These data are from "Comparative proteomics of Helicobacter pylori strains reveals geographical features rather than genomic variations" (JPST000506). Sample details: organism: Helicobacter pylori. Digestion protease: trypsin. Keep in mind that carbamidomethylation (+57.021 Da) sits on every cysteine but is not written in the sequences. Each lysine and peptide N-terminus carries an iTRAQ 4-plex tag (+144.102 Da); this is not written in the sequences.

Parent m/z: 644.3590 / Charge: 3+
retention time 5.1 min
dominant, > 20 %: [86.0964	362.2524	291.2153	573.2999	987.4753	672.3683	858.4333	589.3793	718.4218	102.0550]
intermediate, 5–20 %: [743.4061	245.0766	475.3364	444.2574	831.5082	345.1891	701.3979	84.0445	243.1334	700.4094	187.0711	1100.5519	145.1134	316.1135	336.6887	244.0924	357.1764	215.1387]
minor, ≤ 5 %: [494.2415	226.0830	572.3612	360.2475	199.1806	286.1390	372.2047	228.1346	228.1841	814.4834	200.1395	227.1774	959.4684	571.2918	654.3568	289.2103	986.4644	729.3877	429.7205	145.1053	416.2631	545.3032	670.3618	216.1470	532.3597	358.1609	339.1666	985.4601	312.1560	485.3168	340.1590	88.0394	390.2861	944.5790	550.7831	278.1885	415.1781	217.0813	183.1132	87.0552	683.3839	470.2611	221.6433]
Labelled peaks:
Imm-E-H2O: 84.0445
Imm-L/I: 86.0964
Imm-N: 87.0552
Imm-D: 88.0394
Imm-E: 102.0550
AD internal: 187.0711
LL-CO internal: 199.1806
NL-CO internal: 200.1395
EL-CO internal: 215.1387
b1: 216.1470
DE-CO internal: 217.0813
EN-H2O internal: 226.0830
LL internal: 227.1774
NL internal: 228.1346
EL internal: 243.1334
EN internal: 244.0924
DE internal: 245.0766
VAD internal: 286.1390
y1: 291.2153
ADE internal: 316.1135
LEN-H2O internal: 339.1666
b2: 345.1891
LEN internal: 357.1764
EVE internal: 358.1609
y2: 362.2524
b3: 444.2574
LLEN internal: 470.2611
y3: 475.3364
a4: 545.3032
b4: 573.2999
y4: 589.3793
b5-H2O: 654.3568
b5: 672.3683
y5-H2O: 700.4094
y5-NH3: 701.3979
y5: 718.4218
b6: 743.4061
y6-NH3: 814.4834
y6: 831.5082
b7: 858.4333
b8: 987.4753
b9: 1100.5519
Peptide call: AEVEVADELLENLAK - 0.99
Modifications: only the fixed ones
Monoisotopic mass: 1930.0503 Da
Explained intensity: 89%
Backbone bonds with an ion: 14 of 14
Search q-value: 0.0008
Observed mass: 1930.055 Da
Order not shown by the fragments: none